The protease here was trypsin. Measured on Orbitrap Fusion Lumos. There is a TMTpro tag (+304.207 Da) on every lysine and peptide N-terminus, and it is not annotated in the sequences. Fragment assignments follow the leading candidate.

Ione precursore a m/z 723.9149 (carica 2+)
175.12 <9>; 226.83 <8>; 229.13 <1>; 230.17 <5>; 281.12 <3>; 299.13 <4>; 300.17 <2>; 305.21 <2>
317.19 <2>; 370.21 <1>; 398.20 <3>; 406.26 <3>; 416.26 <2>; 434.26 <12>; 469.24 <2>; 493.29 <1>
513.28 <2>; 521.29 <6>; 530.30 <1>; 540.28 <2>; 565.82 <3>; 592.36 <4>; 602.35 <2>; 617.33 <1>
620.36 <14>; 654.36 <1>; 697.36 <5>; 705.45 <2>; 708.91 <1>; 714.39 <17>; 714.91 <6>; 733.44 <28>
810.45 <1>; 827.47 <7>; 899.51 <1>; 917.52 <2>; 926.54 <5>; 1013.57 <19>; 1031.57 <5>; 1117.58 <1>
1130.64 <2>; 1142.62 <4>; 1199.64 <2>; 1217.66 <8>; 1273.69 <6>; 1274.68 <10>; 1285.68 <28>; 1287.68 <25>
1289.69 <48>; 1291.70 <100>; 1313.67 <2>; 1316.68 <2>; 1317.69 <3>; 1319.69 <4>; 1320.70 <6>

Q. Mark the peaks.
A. 175.12 is y1 +R, 317.19 is y3 +AA, 416.26 is y4 +V, 530.30 is y5 +N, 617.33 is y6 +S, 714.39 is y7 +P, 827.47 is y8 +L, 926.54 is y9 +V, 1013.57 is y10 +S, 434.26 is b1 +E, 521.29 is b2 +S, 620.36 is b3 +V, 733.44 is b4 +L, 917.52 is b6 +PS, 1031.57 is b7 +N, 1130.64 is b8 +V, 229.13 is y2-NH3, 300.17 is y3-NH3, 513.28 is y5-NH3, 697.36 is y7-NH3, 810.45 is y8-NH3, 602.35 is b3-H2O, 899.51 is b6-H2O, 406.26 is a1, 493.29 is a2, 592.36 is a3, 705.45 is a4, 714.91 is prec-H2O++, 281.12 is internal-PSN-H2O, 299.13 is internal-PSN, 398.20 is internal-PSNV, 469.24 is internal-PSNVA, 540.28 is internal-PSNVAA, 305.21 is whole tag

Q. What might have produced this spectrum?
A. ESVLPSNVAAR, firm, 99%

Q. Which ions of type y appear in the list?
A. y1, y3, y4, y5, y6, y7, y8, y9 and y10.